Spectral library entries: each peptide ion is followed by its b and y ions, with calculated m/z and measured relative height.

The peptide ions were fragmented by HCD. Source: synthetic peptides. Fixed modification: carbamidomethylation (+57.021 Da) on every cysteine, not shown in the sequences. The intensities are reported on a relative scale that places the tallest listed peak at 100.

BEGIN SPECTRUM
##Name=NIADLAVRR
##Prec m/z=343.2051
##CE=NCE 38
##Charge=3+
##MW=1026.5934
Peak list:
166.11 : 2 y_2²⁺
175.12 : 65 y_1
215.65 : 7 y_3²⁺
228.13 : 3 b_2
251.17 : 27 y_4²⁺
307.71 : 100 y_5²⁺
331.22 : 4 y_2
365.22 : 28 y_6²⁺
400.74 : 32 y_7²⁺
430.29 : 7 y_3
501.33 : 14 y_4
614.41 : 3 y_5
729.44 : 1 y_6
END SPECTRUM

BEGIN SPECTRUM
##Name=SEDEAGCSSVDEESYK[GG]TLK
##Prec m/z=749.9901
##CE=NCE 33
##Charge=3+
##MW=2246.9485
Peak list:
147.11 : 23 y_1
217.08 : 96 b_2
260.20 : 12 y_2
332.11 : 47 b_3
361.24 : 30 y_3
461.15 : 16 b_4
532.19 : 8 b_5
603.38 : 29 y_4
613.80 : 5 y_9²⁺
750.36 : 100 y_12²⁺
766.45 : 25 y_5
830.38 : 6 y_13²⁺
853.48 : 60 y_6
858.89 : 8 y_14²⁺
894.41 : 5 y_15²⁺
982.52 : 47 y_7
1111.56 : 33 y_8
1226.59 : 100 y_9
1325.66 : 25 y_10
1412.69 : 23 y_11
1499.72 : 25 y_12
END SPECTRUM

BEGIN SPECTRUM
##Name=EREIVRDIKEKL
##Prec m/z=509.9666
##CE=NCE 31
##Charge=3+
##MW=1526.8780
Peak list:
132.10 : 18 y_1
260.20 : 25 y_2
286.15 : 7 b_2
392.23 : 11 b_6²⁺
415.19 : 7 b_3
449.74 : 39 b_7²⁺
500.81 : 7 y_8²⁺
506.28 : 11 b_8²⁺
528.28 : 7 b_4
570.33 : 82 b_9²⁺
621.87 : 7 y_10²⁺
627.35 : 11 b_5
634.85 : 100 b_10²⁺
698.90 : 71 b_11²⁺
1139.65 : 7 b_9
END SPECTRUM

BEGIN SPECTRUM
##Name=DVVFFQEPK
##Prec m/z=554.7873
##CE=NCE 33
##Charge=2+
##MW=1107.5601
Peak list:
147.11 : 34 y_1
215.10 : 100 b_2
244.17 : 46 y_2
314.17 : 24 b_3
373.21 : 7 y_3
398.21 : 4 y_6²⁺
461.24 : 4 b_4
501.27 : 13 y_4
648.34 : 63 y_5
795.40 : 100 y_6
894.47 : 58 y_7
END SPECTRUM

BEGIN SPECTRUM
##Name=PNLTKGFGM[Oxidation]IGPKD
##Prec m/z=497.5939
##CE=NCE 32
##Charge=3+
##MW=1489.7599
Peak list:
134.04 : 53 y_1
212.10 : 100 b_2
262.14 : 33 y_2
325.19 : 27 b_3
359.19 : 32 y_3
408.22 : 13 b_8²⁺
416.21 : 76 y_4
426.23 : 17 b_4
481.74 : 23 b_9²⁺
529.30 : 29 y_5
533.27 : 36 y_10²⁺
566.79 : 15 b_11²⁺
583.80 : 49 y_11²⁺
640.34 : 45 y_12²⁺
697.36 : 81 y_13²⁺
733.35 : 32 y_7
880.42 : 15 y_8
937.44 : 76 y_9
1166.59 : 12 y_11
END SPECTRUM

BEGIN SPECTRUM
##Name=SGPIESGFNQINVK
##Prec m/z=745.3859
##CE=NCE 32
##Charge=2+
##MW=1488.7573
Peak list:
145.06 : 2 b_2
147.11 : 15 y_1
242.11 : 60 b_3
246.18 : 11 y_2
355.20 : 16 b_4
360.22 : 43 y_3
473.31 : 23 y_4
484.24 : 13 b_5
571.27 : 2 b_6
601.37 : 9 y_5
673.36 : 26 y_12²⁺
701.87 : 1 y_13²⁺
715.41 : 19 y_6
775.36 : 2 b_8
862.48 : 14 y_7
889.41 : 1 b_9
919.50 : 44 y_8
1006.53 : 100 y_9
1017.46 : 3 b_10
1130.55 : 1 b_11
1135.57 : 87 y_10
1248.66 : 17 y_11
1345.71 : 2 y_12
END SPECTRUM

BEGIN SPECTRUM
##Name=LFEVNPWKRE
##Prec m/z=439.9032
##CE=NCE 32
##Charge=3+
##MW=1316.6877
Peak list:
148.06 : 2 y_1
261.16 : 12 b_2
304.16 : 10 y_2
358.20 : 30 y_5²⁺
390.20 : 3 b_3
415.22 : 21 y_6²⁺
432.26 : 17 y_3
464.75 : 12 y_7²⁺
529.27 : 19 y_8²⁺
602.81 : 17 y_9²⁺
603.31 : 15 b_5
618.34 : 37 y_4
715.39 : 100 y_5
829.43 : 47 y_6
928.50 : 23 y_7
1057.54 : 3 y_8
END SPECTRUM

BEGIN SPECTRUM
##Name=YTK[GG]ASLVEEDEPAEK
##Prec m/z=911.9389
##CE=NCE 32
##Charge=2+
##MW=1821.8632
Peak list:
147.11 : 6 y_1
265.12 : 4 b_2
276.16 : 10 y_2
347.19 : 8 y_3
444.25 : 100 y_4
507.26 : 17 b_3
573.29 : 20 y_5
578.29 : 10 b_4
665.33 : 4 b_5
688.31 : 13 y_6
778.41 : 5 b_6
779.88 : 5 y_13²⁺
817.36 : 16 y_7
830.41 : 2 y_14²⁺
877.48 : 4 b_7
946.40 : 34 y_8
1045.47 : 33 y_9
1158.55 : 16 y_10
1245.58 : 45 y_11
1316.62 : 34 y_12
1558.76 : 3 y_13
END SPECTRUM

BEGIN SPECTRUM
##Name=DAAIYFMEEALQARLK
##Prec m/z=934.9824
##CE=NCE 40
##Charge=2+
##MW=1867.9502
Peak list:
147.11 : 11 y_1
187.07 : 59 b_2
258.11 : 100 b_3
260.20 : 6 y_2
371.19 : 18 b_4
416.30 : 5 y_3
487.34 : 6 y_4
534.26 : 3 b_5
615.39 : 9 y_5
728.48 : 8 y_6
799.51 : 17 y_7
928.56 : 15 y_8
1057.60 : 21 y_9
1188.64 : 25 y_10
1335.71 : 19 y_11
1498.77 : 11 y_12
END SPECTRUM

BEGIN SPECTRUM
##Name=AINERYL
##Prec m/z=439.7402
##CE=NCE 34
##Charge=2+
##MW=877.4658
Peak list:
132.10 : 1 y_1
185.13 : 7 b_2
295.17 : 2 y_2
451.27 : 8 y_3
580.31 : 11 y_4
584.32 : 2 b_5
694.35 : 100 y_5
807.44 : 4 y_6
END SPECTRUM

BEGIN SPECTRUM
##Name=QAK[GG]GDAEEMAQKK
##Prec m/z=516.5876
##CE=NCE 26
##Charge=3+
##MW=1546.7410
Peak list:
147.11 : 16 y_1
200.10 : 13 b_2
237.66 : 3 y_4²⁺
275.21 : 13 y_2
303.18 : 35 y_5²⁺
367.70 : 48 y_6²⁺
403.27 : 12 y_3
407.69 : 7 b_7²⁺
432.22 : 19 y_7²⁺
442.24 : 11 b_3
467.74 : 66 y_8²⁺
472.21 : 7 b_8²⁺
474.30 : 68 y_4
525.25 : 5 y_9²⁺
537.73 : 3 b_9²⁺
553.76 : 100 y_10²⁺
605.34 : 83 y_5
614.29 : 5 b_5
674.83 : 58 y_11²⁺
685.33 : 6 b_6
701.33 : 12 b_12²⁺
710.35 : 29 y_12²⁺
734.39 : 65 y_6
814.37 : 9 b_7
863.43 : 12 y_7
934.47 : 4 y_8
943.41 : 8 b_8
END SPECTRUM

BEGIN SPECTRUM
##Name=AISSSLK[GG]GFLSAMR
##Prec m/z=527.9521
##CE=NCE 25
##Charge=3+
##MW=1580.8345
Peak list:
175.12 : 3 y_1
185.13 : 23 b_2
272.16 : 3 b_3
289.16 : 2 y_5²⁺
306.16 : 3 y_2
377.20 : 6 y_3
446.22 : 1 b_5
464.23 : 32 y_4
503.27 : 2 b_9²⁺
512.27 : 10 y_8²⁺
559.31 : 2 b_6
559.81 : 1 b_10²⁺
568.82 : 7 y_9²⁺
577.31 : 20 y_5
603.33 : 2 b_11²⁺
612.33 : 10 y_10²⁺
655.85 : 10 y_11²⁺
699.36 : 100 y_12²⁺
724.38 : 4 y_6
755.91 : 1 y_13²⁺
781.40 : 28 y_7
801.45 : 2 b_7
858.47 : 2 b_8
1005.54 : 4 b_9
1023.54 : 7 y_8
END SPECTRUM

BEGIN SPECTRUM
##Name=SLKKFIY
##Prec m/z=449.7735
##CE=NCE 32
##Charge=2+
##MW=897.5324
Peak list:
182.08 : 100 y_1
201.12 : 39 b_2
295.17 : 12 y_2
302.69 : 5 b_5²⁺
329.22 : 5 b_3
349.72 : 6 y_5²⁺
359.24 : 13 b_6²⁺
406.26 : 13 y_6²⁺
442.23 : 3 y_3
457.31 : 16 b_4
570.33 : 21 y_4
604.38 : 48 b_5
698.42 : 68 y_5
717.47 : 28 b_6
811.51 : 1 y_6
END SPECTRUM